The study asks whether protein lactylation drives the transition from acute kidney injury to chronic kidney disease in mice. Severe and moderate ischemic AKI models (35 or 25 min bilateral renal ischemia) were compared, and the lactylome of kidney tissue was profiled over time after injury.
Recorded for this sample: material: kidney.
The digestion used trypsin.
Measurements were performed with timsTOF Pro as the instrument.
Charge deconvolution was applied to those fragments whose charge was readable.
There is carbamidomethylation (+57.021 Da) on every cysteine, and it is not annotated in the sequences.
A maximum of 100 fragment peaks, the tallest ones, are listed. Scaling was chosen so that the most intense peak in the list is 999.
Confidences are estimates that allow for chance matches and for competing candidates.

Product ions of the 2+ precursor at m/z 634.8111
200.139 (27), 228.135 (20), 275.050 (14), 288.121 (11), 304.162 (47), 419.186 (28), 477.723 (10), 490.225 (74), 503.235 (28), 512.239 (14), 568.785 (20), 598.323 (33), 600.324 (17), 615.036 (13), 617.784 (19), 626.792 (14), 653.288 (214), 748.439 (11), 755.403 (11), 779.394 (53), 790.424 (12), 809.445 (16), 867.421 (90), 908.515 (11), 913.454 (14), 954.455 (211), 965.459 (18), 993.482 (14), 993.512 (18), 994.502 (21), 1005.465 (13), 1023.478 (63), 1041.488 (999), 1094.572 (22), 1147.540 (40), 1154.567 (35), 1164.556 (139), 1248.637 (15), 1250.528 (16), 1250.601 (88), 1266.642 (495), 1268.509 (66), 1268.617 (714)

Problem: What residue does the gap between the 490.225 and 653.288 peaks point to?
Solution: The peaks are 163.063 apart, matching tyrosine (Y) with residue mass 163.063.

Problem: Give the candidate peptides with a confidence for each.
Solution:
1. NISSK[hydroxyisobutyryl]YADER	probable

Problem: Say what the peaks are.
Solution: a2 at 200.139, b2 at 228.135, y2 at 304.162, y3 at 419.186, y4 at 490.225, y8-H2O++ at 512.239, y9-H2O++ at 568.785, b5-H2O at 598.323, y5 at 653.288, b6 at 779.394, y6 at 867.421, y7 at 954.455, b8 at 965.459, y8-H2O at 1023.478, y8 at 1041.488, y9 at 1154.567, precursor at 1268.617

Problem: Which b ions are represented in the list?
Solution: b2, b6 and b8.

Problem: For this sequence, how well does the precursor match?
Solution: The error is +2.5 ppm relative to the theoretical m/z of 634.8095.